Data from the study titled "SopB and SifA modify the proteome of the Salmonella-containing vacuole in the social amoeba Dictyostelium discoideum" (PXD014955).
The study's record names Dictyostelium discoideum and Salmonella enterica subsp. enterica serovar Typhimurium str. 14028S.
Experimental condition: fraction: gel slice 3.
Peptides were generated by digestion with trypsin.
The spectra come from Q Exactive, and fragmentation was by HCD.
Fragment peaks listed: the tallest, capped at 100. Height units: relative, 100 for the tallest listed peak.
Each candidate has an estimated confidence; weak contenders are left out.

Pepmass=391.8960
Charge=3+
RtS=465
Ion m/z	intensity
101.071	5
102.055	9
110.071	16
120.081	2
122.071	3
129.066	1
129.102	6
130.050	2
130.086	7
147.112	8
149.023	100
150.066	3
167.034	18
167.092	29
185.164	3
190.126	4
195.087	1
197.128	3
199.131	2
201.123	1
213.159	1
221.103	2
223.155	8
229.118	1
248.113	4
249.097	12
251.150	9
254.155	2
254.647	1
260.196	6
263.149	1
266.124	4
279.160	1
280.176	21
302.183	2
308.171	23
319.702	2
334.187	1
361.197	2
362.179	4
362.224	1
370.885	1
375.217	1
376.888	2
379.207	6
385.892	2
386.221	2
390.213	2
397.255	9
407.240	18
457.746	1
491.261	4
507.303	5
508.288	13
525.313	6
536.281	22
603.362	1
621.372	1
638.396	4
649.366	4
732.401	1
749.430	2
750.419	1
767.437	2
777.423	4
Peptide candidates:
1. [Carbamidomethyl]-HIVEIQHIK (0.75)
2. H[Carbamidomethyl]IVEIQHIK (0.15)
Same sequence; the site is what is uncertain.
Protein: Major vault protein beta (mvpB, P54659); Residues: 752-760; Organism: Dictyostelium discoideum; Observed mass: 1172.666 Da
Matched peaks, assuming the first: y1+ (147.112), y2+ (260.196), y3+ (397.255), y3++ (199.131), y4+ (525.313), y5+ (638.396), y5++ (319.702), y6+ (767.437), b1+ (195.087), b2+ (308.171), b3+ (407.240), b4+ (536.281), b5+ (649.366), b6+ (777.423), b7++ (457.746), y1-H2O+ (129.102), y1-NH3+ (130.086), y4-H2O+ (507.303), y4-NH3+ (508.288), y4-NH3++ (254.647), y5-NH3+ (621.372), y6-H2O+ (749.430), y6-NH3+ (750.419), y6-H2O++ (375.217), a1+ (167.092), a2+ (280.176), p-H2O+++ (385.892), p-NH3+++ (386.221), int. IV-CO (185.164), int. VE-CO (201.123), int. IV (213.159), int. HI-CO (223.155), int. VE (229.118), int. HI (251.150), int. QH (266.124), int. IQH (379.207), imm(Q) (101.071), imm(E) (102.055), imm(H) (110.071)